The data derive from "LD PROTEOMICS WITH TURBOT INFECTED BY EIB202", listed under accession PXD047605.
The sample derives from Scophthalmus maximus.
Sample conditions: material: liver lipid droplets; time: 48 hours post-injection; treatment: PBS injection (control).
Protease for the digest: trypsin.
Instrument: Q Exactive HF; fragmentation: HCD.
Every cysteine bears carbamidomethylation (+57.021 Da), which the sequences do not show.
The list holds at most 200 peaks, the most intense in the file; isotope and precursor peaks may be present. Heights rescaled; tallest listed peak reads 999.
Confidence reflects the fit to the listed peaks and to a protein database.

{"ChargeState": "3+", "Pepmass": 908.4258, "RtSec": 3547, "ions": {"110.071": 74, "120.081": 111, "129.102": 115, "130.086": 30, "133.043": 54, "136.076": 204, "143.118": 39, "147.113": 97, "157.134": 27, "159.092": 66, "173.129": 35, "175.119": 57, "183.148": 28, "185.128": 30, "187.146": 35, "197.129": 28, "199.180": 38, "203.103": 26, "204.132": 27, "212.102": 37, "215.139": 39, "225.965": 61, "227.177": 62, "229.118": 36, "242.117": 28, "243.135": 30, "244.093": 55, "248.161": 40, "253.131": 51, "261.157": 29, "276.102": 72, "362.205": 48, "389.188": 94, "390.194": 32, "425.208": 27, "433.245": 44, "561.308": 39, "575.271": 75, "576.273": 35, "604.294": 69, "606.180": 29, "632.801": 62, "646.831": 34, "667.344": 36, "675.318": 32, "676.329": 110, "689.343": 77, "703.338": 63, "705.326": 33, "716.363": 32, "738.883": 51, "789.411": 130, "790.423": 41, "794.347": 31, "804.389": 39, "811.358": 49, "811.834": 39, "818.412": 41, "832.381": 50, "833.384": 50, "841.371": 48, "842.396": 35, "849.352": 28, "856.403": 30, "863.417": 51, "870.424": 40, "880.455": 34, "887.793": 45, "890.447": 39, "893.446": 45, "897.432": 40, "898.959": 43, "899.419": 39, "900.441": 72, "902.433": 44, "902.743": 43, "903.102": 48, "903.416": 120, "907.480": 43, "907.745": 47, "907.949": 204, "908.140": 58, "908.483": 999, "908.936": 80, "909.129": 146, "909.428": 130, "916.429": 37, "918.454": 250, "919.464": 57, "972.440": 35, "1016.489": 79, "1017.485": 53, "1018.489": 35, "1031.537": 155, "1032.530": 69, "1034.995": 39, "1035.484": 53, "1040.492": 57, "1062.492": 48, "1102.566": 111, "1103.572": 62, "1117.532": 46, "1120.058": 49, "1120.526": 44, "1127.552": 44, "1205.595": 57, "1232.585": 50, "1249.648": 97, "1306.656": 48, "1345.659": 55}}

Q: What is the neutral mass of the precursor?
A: Multiplying (m/z − 1.00728) by 3 gives a neutral mass of 2722.256 Da.

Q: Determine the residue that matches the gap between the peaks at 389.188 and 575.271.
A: Observed difference: 186.083. Matching residue: tryptophan (W). Residue mass: 186.079.

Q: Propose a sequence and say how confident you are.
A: M[Oxidation]QLWQEALDSCNEAIELDQANTK, fairly high, 90%

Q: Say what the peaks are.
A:
- y1-H2O, 129.102
- y1-NH3, 130.086
- imm C(cam), 133.043
- y1, 147.113
- imm W, 159.092
- b2-CH4SO, 212.102
- y2, 248.161
- b2, 276.102
- y3, 362.205
- b3, 389.188
- b3 isotope, 390.194
- y4, 433.245
- y5, 561.308
- b4, 575.271
- b4 isotope, 576.273
- y6, 676.329
- b5, 703.338
- y7, 789.411
- b6, 832.381
- b6 isotope, 833.384
- y8-H2O, 900.441
- precursor-NH3^3+, 902.743
- b7, 903.416
- y8, 918.454
- y8 isotope, 919.464
- b8, 1016.489
- b8 isotope, 1017.485
- b8 2nd isotope, 1018.489
- y9, 1031.537
- y10, 1102.566
- y10 isotope, 1103.572
- y12, 1345.659